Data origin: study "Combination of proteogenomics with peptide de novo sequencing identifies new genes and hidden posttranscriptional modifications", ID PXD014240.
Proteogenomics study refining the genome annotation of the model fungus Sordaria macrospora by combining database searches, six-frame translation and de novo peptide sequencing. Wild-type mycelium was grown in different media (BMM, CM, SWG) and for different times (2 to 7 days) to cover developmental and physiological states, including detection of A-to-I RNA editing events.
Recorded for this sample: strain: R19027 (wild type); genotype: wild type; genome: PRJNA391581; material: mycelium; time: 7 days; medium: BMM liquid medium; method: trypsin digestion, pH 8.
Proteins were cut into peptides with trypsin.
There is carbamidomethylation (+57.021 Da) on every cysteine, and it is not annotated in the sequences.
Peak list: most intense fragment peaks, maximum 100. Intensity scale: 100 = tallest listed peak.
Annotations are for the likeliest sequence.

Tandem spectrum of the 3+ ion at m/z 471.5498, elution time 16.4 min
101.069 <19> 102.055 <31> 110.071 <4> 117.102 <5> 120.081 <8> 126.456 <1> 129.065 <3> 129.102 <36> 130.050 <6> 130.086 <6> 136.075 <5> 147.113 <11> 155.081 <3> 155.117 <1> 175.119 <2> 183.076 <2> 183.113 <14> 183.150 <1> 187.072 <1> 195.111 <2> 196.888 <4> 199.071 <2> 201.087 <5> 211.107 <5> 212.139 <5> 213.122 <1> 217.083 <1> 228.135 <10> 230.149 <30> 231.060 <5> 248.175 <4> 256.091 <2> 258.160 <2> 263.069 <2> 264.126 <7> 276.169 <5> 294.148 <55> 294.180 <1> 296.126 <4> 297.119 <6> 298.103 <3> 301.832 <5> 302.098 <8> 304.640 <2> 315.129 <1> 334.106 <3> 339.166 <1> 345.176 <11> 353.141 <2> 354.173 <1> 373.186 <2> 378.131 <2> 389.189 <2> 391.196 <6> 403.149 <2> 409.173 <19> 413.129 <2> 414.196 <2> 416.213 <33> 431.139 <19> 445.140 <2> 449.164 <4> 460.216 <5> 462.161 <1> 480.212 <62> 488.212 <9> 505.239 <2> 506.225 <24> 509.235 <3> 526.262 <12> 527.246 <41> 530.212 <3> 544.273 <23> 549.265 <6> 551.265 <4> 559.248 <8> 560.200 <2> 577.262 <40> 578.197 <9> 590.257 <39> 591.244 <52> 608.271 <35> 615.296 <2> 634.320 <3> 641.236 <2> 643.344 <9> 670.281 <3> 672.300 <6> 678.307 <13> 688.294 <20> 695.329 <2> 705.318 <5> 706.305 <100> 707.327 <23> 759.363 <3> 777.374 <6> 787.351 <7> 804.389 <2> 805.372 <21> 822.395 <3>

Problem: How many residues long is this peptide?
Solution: Number of residues: 12.

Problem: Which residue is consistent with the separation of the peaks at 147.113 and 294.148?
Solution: Here the gap is 147.035, a match for methionine (M) with oxidation with its residue mass of 147.035.

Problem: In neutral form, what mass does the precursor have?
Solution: M = (m/z − 1.00728) × 3 = 1411.628 Da.

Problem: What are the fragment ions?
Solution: y1 at 147.113, y2 at 294.148, y3 at 409.173, y4 at 480.212, y5 at 608.271, y5 2+ at 304.640, y6 2+ at 354.173, b2 at 276.169, b3 at 391.196, b4 at 506.225, b5 at 577.262, b6 at 706.305, b7 at 805.372, y1-H2O at 129.102, y1-NH3 at 130.086, y2-CH4SO at 230.149, y3-CH4SO at 345.176, y4-CH4SO at 416.213, y5-CH4SO at 544.273, y5-H2O at 590.257, y5-NH3 at 591.244, y5-NH3 2+ at 296.126, y6-CH4SO at 643.344, b2-H2O at 258.160, b3-H2O at 373.186, b4-H2O at 488.212, b5-H2O at 559.248, b6-H2O at 688.294, b7-H2O at 787.351, a2 at 248.175, a5 at 549.265, a6 at 678.307, a7 at 777.374, int. AE-H2O at 183.076, int. DA at 187.072, int. AE at 201.087, int. VQ at 228.135, int. N[Deamidated]D at 231.060, int. DM[Oxidation] at 263.069, int. N[Deamidated]DA at 302.098, int. QAD at 315.129, int. ADM[Oxidation] at 334.106, int. FN[Deamidated]D at 378.131, int. VQAD at 414.196, int. N[Deamidated]DAE at 431.139, int. FN[Deamidated]DA at 449.164, imm. Q at 101.069, imm. E at 102.055, imm. F at 120.081

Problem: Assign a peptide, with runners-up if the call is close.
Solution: KFN[Deamidated]DAEVQADM[Oxidation]K
Reliability: 0.99

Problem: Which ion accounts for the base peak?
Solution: m/z 706.305 corresponds to b6, i.e. the first 6 residues (KFNDAE), charge 1+.

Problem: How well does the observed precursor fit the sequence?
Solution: The error is -1.0 ppm, given a calculated m/z of 471.5503.

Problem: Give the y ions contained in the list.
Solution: y1, y2, y3, y4, y5 and y6.